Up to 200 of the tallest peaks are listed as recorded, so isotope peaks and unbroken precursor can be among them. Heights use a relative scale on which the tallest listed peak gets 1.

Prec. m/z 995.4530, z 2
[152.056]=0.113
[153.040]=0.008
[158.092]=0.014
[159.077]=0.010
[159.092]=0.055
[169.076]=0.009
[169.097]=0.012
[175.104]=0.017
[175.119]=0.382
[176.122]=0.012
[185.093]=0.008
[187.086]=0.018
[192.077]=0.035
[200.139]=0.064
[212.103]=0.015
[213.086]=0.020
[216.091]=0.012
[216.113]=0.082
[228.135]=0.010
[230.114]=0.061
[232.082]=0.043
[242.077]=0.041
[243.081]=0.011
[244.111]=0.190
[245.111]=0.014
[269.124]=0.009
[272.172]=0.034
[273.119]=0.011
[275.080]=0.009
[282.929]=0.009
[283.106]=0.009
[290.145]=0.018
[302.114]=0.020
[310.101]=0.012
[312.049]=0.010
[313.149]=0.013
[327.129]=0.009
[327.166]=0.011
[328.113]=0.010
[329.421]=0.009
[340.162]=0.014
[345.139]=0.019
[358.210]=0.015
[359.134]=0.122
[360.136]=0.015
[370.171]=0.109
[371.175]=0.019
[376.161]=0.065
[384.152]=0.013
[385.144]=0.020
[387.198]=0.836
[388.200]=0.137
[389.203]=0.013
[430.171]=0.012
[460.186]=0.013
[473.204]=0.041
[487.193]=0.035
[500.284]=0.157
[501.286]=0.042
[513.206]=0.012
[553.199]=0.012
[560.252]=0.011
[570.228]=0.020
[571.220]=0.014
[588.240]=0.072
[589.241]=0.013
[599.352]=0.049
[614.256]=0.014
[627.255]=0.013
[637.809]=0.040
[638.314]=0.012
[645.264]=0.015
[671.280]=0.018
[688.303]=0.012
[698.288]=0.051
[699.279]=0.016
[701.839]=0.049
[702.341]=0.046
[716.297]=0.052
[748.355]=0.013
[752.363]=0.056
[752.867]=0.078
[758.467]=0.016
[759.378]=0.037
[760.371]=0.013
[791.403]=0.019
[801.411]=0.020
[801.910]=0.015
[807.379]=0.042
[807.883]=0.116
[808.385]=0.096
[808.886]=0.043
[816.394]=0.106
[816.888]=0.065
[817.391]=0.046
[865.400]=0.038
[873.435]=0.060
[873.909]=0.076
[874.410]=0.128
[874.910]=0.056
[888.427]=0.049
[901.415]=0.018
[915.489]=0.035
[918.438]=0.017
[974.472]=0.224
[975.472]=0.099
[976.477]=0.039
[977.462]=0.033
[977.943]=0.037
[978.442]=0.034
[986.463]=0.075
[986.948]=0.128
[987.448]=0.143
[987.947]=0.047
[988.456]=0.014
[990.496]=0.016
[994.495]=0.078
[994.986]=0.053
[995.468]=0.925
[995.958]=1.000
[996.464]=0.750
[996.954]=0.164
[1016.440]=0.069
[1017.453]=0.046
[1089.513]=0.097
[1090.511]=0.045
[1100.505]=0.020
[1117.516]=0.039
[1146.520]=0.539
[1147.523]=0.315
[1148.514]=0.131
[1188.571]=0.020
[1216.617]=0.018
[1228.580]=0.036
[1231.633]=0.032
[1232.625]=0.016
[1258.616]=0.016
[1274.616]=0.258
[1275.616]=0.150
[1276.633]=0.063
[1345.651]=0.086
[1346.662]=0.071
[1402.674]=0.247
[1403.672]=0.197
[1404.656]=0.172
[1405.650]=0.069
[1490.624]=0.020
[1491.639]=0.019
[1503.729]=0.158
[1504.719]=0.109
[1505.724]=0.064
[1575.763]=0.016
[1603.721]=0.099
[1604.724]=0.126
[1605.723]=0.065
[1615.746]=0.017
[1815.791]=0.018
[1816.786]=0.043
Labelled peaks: {"158.092": "y1-NH3", "159.077": "TG internal", "159.092": "imm W", "175.119": "y1", "176.122": "y1 isotope", "185.093": "PD-CO internal", "200.139": "AK internal", "212.103": "QT-H2O internal", "213.086": "PD internal", "216.113": "a2", "230.114": "QT internal", "244.111": "b2", "245.111": "b2 isotope", "273.119": "y2-NH3", "275.080": "NC[Carbamidomethyl] internal", "290.145": "y2", "302.114": "WD internal", "327.129": "DQT-H2O internal", "345.139": "DQT internal", "358.210": "TGAK internal", "359.134": "b3", "360.136": "b3 isotope", "370.171": "y3-NH3", "371.175": "y3-NH3 isotope", "387.198": "y3", "388.200": "y3 isotope", "389.203": "y3 2nd isotope", "430.171": "WDQ internal", "487.193": "b4", "500.284": "y4", "501.286": "y4 isotope", "570.228": "b5-H2O", "571.220": "b5-NH3", "588.240": "b5", "589.241": "b5 isotope", "599.352": "y5", "627.255": "b6-H2O", "637.809": "y11^2", "638.314": "y11^2 isotope", "645.264": "b6", "688.303": "a7", "698.288": "b7-H2O", "699.279": "b7-NH3", "701.839": "y13^2", "702.341": "y13^2 isotope", "716.297": "b7", "752.363": "y14^2", "752.867": "y14^2 isotope", "759.378": "y6", "807.379": "y15-H2O^2", "807.883": "y15-NH3^2", "808.385": "y15-NH3^2 isotope", "808.886": "y15-NH3^2 2nd isotope", "816.394": "y15^2", "865.400": "y16-NH3^2", "873.435": "y7", "873.909": "y16^2", "874.410": "y16^2 isotope", "874.910": "y16^2 2nd isotope", "901.415": "b9", "974.472": "y8", "975.472": "y8 isotope", "976.477": "y8 2nd isotope", "986.463": "p-H2O^2", "986.948": "p-NH3^2", "987.448": "p-NH3^2 isotope", "987.947": "p-NH3^2 2nd isotope", "988.456": "p-NH3^2 3rd isotope", "1016.440": "b10", "1089.513": "y9", "1090.511": "y9 isotope", "1146.520": "y10", "1147.523": "y10 isotope", "1274.616": "y11", "1275.616": "y11 isotope", "1345.651": "y12", "1346.662": "y12 isotope", "1402.674": "y13", "1403.672": "y13 isotope", "1490.624": "b14", "1491.639": "b14 isotope", "1503.729": "y14", "1603.721": "b15", "1604.724": "b15 isotope", "1605.723": "b15 2nd isotope", "1815.791": "b17"}
Candidate peptides:
- GWDQTGAKGDTNC[Carbamidomethyl]VIPDR - near certain
PTMs: carbamidomethylation on C13
Formula: C82H128N26O30S
Theoretical neutral mass: 1988.9010 Da
Precursor error: -4.8 ppm
Backbone bonds with an ion: 16 of 17
Protein match: Isocitrate dehydrogenase [NADP] (icd, Q5LKR6)
Organism: Ruegeria pomeroyi
Precursor neutral mass: 1988.891 Da

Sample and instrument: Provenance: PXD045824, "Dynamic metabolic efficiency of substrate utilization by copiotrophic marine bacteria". Organisms in this study: Alteromonas macleodii and Ruegeria pomeroyi DSS-3. Experimental condition: strain: DSS-3; material: cells; medium: glucose + acetate. Enzyme: trypsin. For these measurements the instrument was Orbitrap Fusion.